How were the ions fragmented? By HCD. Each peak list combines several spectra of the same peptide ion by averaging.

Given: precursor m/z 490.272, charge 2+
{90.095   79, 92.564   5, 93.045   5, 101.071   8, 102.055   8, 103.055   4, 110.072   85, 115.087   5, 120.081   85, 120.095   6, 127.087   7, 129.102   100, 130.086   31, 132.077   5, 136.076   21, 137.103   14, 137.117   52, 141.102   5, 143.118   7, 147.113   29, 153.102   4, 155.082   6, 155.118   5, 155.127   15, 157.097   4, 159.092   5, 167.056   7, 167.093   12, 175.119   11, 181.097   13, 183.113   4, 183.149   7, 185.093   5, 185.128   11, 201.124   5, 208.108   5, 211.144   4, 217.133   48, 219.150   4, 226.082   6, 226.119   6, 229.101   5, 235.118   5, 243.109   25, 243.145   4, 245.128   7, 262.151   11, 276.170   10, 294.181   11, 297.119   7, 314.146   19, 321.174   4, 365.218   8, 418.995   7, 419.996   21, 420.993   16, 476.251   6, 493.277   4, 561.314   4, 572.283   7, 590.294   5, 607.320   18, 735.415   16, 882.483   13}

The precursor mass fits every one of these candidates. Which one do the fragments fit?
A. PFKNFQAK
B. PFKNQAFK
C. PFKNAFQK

B, sequence PFKNQAFK. Count the b and y ions that match: 6 for A, 8 for B and 6 for C.

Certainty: firm, 99%
Matched peaks:
- Imm-Q, 101.071
- Imm-F, 120.081
- y1-H2O, 129.102
- y1-NH3, 130.086
- y1, 147.113
- a2, 217.133
- b2, 245.128
- y2-H2O, 276.170
- y2, 294.181
- int. NQA, 314.146
- y3, 365.218
- y4-NH3, 476.251
- y4, 493.277
- y5-NH3, 590.294
- y5, 607.320
- y6, 735.415
- y7, 882.483